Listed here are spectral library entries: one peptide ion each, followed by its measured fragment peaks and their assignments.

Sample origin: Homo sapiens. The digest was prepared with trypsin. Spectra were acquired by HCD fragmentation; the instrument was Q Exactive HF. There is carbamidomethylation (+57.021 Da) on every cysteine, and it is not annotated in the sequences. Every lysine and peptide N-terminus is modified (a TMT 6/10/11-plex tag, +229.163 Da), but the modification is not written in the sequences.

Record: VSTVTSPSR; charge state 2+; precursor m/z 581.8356
110.072 83
158.092 74 y1-NH3
173.150 67
175.119 187 y1
176.160 57
186.153 65
188.160 87
230.170 999 intact tag
230.176 77
245.125 59 y2-NH3
273.212 81
301.243 133 a1
329.238 111 b1
342.177 186 y3-NH3
344.213 78
345.197 138
359.203 59 y3
376.276 250
416.270 65 b2
446.236 58 y4
490.318 50
491.303 98
517.318 175 b3
559.304 73
616.387 94 b4
699.422 50 b5-H2O
705.410 54
717.435 127 b5
786.456 65 b6-H2O
787.415 95
804.465 67 b6
805.427 61
834.432 169 y8
933.502 60
988.532 63
990.533 57
1004.547 148
1005.549 199
1007.564 128
1008.544 250
Estimated probability: 99%

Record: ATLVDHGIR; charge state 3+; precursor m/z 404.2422
110.072 889 imm H
112.087 48 imm R-NH3
115.087 52
116.071 62
143.118 191 internal GI-CO
158.092 155 y1-NH3
171.113 78 internal GI
175.119 408 y1
187.144 48
190.061 44
195.088 153 internal HG
225.098 65 internal DH-CO
230.170 236 intact tag
236.066 45
241.645 180 y4(2+)
253.093 169 internal DH
273.212 131 a1
288.203 66 y2
290.161 74
301.207 404 b1
308.171 66 internal HGI
310.114 134 internal DHG
310.187 82
328.198 61 y3-NH3
345.224 525 y3
358.228 175
374.259 173 a2
384.244 121 b2-H2O
401.252 45
402.255 999 b2
443.317 45
465.257 64 y4-NH3
471.313 71
482.283 594 y4
487.344 233 a3
497.328 99 b3-H2O
515.339 499 b3
597.310 135 y5
614.407 61 b4
729.435 166 b5
Estimated probability: 99%

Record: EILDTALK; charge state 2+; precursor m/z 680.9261
110.072 214
120.081 192
173.150 66
176.160 56
186.153 83
188.160 79
230.170 999 intact tag
230.177 194
248.181 79
263.153 107
277.150 131
331.217 271 a1
334.664 453
359.212 650 b1
376.276 574 y1
384.297 57
394.201 60
408.198 69
416.234 175
444.302 160 a2
472.297 320 b2
488.262 84
489.360 190 y2
560.397 139 y3
585.381 131 b3
661.445 285 y4
668.320 144
700.408 474 b4
776.471 134 y5
801.455 177 b5
854.483 67 b6-H2O
872.493 191 b6
889.556 125 y6
985.578 65 b7
1002.642 73 y7
1201.702 59
1202.713 87
1203.719 105
1205.728 70
1206.727 139
Estimated probability: 99%

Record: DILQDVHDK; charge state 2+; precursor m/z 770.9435
110.072 274 imm H
120.081 84
155.126 82
158.092 83
171.076 109
173.150 89
175.119 249
186.153 95
188.160 75
230.170 977 intact tag
230.176 235
273.212 163
339.130 97
345.197 940 b1
376.275 913 y1
430.286 273 a2
440.177 74
458.188 82
458.281 431 b2
491.302 280 y2
532.283 123
571.366 285 b3
628.362 330 y3
699.423 236 b4
727.430 282 y4
759.410 102
760.413 174
814.450 999 b5
842.457 127 y5
885.523 73 a6
907.483 74
908.485 82
913.518 162 b6
995.516 80
1050.579 74 b7
1082.548 83
1083.609 78 y7
1165.603 147 b8
1383.750 84
1386.754 159
Estimated probability: 99%